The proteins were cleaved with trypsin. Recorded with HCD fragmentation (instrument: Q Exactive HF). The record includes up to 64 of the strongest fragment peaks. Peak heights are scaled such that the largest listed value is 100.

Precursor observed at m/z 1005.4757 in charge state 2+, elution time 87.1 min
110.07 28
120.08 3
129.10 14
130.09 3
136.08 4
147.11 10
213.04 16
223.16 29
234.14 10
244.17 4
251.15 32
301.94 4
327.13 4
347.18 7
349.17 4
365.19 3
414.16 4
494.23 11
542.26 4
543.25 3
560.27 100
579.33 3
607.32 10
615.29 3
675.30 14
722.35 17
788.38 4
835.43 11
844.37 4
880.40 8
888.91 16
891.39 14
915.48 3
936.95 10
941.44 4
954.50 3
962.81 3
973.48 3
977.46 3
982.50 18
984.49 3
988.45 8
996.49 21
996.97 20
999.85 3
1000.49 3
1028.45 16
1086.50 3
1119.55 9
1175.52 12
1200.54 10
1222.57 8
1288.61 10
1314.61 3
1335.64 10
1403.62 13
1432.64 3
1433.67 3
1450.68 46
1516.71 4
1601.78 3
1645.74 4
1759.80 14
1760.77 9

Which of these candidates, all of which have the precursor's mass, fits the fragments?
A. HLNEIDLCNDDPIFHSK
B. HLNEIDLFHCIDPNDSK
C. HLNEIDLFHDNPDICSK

HLNEIDLFHCIDPNDSK (B). Totals of matched b and y ions: 17 for A, 28 for B and 21 for C.

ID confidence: very high
Peak labels:
  147.11 y1
  234.14 y2
  349.17 y3
  560.27 y5
  675.30 y6
  788.38 y7
  891.39 y8
  1028.45 y9
  1175.52 y10
  1288.61 y11
  1403.62 y12
  1516.71 y13
  1645.74 y14
  1759.80 y15
  880.40 y15²⁺
  936.95 y16²⁺
  251.15 b2
  365.19 b3
  494.23 b4
  607.32 b5
  722.35 b6
  835.43 b7
  982.50 b8
  1119.55 b9
  1222.57 b10
  1335.64 b11
  1450.68 b12
  888.91 b15²⁺
  129.10 y1-H2O
  130.09 y1-NH3
  542.26 y5-H2O
  543.25 y5-NH3
  347.18 b3-H2O
  1433.67 b12-NH3
  223.16 a2
  579.33 a5
  954.50 a8
  996.97 p-NH3²⁺
  327.13 int(DPN)
  414.16 int(PNDS)
  110.07 imm. H
  120.08 imm. F